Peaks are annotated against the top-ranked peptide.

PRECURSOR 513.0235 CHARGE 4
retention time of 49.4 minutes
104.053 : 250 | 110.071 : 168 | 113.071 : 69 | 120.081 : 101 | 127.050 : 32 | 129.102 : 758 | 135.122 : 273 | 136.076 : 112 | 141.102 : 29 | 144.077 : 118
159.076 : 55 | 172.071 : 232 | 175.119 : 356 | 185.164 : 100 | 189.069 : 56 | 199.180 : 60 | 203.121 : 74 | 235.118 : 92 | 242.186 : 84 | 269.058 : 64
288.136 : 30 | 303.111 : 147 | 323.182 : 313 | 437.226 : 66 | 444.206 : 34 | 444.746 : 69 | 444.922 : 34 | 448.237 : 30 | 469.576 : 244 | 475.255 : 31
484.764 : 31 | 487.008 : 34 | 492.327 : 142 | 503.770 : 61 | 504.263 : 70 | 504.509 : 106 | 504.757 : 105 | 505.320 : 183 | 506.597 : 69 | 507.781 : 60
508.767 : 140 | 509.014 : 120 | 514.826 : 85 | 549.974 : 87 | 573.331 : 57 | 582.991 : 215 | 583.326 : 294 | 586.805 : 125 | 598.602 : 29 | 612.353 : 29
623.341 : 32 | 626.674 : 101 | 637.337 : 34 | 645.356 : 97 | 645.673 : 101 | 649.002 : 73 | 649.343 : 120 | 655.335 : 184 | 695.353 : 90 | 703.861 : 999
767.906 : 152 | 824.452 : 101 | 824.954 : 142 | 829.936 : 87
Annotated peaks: 104.05 is immonium M, 110.07 is immonium H, 120.08 is immonium F, 144.08 is a2, 172.07 is b2, 175.12 is y1, 189.07 is GM internal, 235.12 is PH internal, 242.19 is LK internal, 288.14 is GMV internal, 303.11 is b3, 323.18 is y4 2+, 437.23 is y9 3+, 444.75 is y6 2+, 469.58 is y10 3+, 503.77 is b9-H2O 2+, 504.26 is b9-NH3 2+, 504.76 is y7-NH3 2+, 508.77 is precursor-NH3 4+, 509.01 is precursor-NH3 4+ 13C, 549.97 is y12 3+, 582.99 is y13 3+, 583.33 is y13 3+ 13C, 586.81 is y8 2+, 626.67 is y14 3+, 645.36 is y4, 645.67 is y15 3+, 655.34 is y9 2+, 695.35 is y10-NH3 2+, 703.86 is y10 2+, 767.91 is y11 2+, 824.45 is y12 2+, 824.95 is y12 2+ 13C
Suggested sequence: NGMVLKPHFHKDWQRR, probability 99%
Modifications: none | Molecular formula: C92H141N31O21S | Error: +0.5 ppm | Intensity explained: 65% | Bond coverage: 11 of 15 | Protein match: Large ribosomal subunit protein eL13 (RPL13, P26373) | Location: 6-21 | Taxon: Homo sapiens | Measured neutral mass: 2048.065 Da

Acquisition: Sampled organism(s): Homo sapiens. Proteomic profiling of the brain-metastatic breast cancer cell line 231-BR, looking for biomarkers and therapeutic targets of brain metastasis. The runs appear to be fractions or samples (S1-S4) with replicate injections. The proteins were cleaved with trypsin. Fragmentation mode: HCD.